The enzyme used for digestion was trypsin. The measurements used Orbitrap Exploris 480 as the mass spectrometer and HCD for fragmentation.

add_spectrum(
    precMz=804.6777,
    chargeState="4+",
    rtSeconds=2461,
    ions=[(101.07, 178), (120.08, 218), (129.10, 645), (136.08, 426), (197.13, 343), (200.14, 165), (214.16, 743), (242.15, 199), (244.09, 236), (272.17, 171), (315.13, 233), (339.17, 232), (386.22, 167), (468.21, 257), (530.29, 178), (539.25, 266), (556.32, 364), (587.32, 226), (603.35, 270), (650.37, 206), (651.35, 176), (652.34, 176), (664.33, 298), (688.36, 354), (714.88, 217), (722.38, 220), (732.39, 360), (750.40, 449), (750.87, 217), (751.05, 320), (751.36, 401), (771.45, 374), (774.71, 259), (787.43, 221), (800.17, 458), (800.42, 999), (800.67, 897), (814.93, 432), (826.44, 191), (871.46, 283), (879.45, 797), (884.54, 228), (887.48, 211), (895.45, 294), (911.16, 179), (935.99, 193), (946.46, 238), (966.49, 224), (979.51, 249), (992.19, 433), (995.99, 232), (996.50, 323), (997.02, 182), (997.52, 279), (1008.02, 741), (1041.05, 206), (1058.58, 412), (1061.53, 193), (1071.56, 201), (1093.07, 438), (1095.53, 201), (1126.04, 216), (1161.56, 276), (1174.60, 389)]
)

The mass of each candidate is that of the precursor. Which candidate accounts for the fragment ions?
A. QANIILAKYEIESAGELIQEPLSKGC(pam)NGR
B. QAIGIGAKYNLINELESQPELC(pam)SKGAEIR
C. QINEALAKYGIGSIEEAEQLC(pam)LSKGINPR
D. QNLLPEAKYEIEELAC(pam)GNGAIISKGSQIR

It's C: QINEALAKYGIGSIEEAEQLC(pam)LSKGINPR.

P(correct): 90%
Matched peaks:
272.17	y2
386.22	y3
556.32	y5
771.45	y7
884.54	y8
1058.58	y9
650.37	y11(2+)
714.88	y12(2+)
750.40	y13(2+)
814.93	y14(2+)
879.45	y15(2+)
935.99	y16(2+)
979.51	y17(2+)
1008.02	y18(2+)
1093.07	y20(2+)
1174.60	y21(2+)
887.48	y24(3+)
911.16	y25(3+)
992.19	y27(3+)
242.15	b2
339.17	b3-NH3
468.21	b4-NH3
539.25	b5-NH3
651.35	b6-H2O
652.34	b6-NH3
722.38	b7-H2O
1071.56	b10-NH3
101.07	a1
214.16	a2
800.17	precursor-H2O(4+)
800.42	precursor-NH3(4+)
200.14	internal AK
244.09	internal NE
315.13	internal NEA
136.08	immonium Y
800.67	precursor-NH3(4+) iso1